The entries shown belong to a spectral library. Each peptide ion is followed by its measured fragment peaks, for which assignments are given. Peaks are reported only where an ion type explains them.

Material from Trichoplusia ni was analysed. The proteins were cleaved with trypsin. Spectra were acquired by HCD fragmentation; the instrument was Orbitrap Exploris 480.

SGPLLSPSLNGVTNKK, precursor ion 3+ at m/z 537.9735
127.086:0.111(internal GP-CO)  129.102:0.330(y1-H2O)  130.086:0.138(y1-NH3)
145.061:0.189(b2)  147.113:0.223(y1)  155.081:0.164(internal GP)
157.097:0.180(internal GV)  173.128:0.144(internal LS-CO)  183.149:0.520(internal PL-CO)
185.092:0.224(internal SP)  199.180:0.100(internal LL-CO)  201.123:0.115(internal LS)
211.144:0.292(internal PL)  227.175:0.077(internal LL)  242.113:0.419(b3)
254.114:0.068(internal SPS-H2O)  268.166:0.087(internal GPL)  272.124:0.077(internal SPS)
280.166:0.078(internal LSP-H2O)  298.176:0.070(internal LSP)  324.229:0.088(internal PLL)
327.203:0.253(a4)  355.198:0.116(b4)  380.718:0.113(y7 2+)
389.250:0.070(y3)  411.260:0.168(internal PLLS)  437.260:0.067(y8 2+)
440.287:0.078(a5)  468.281:0.079(b5)  489.956:0.115(y14 3+)
490.297:0.383(y4)  520.299:0.172(y10-H2O 2+)  520.792:0.216(y10-NH3 2+)
529.303:1.000(y10 2+)  563.813:0.110(y11-H2O 2+)  564.309:0.145(y11-NH3 2+)
572.819:0.731(y11 2+)  589.366:0.100(y5)  595.344:0.202(internal PLLSPS)
620.853:0.071(y12-NH3 2+)  629.361:0.206(y12 2+)  646.388:0.444(y6)
685.900:0.090(y13 2+)  743.404:0.188(y7-NH3)  760.431:0.627(y7)
856.491:0.066(y8-NH3)  873.516:0.175(y8)  960.546:0.246(y9)
1057.600:0.287(y10)  1144.632:0.163(y11)
Certainty: 99%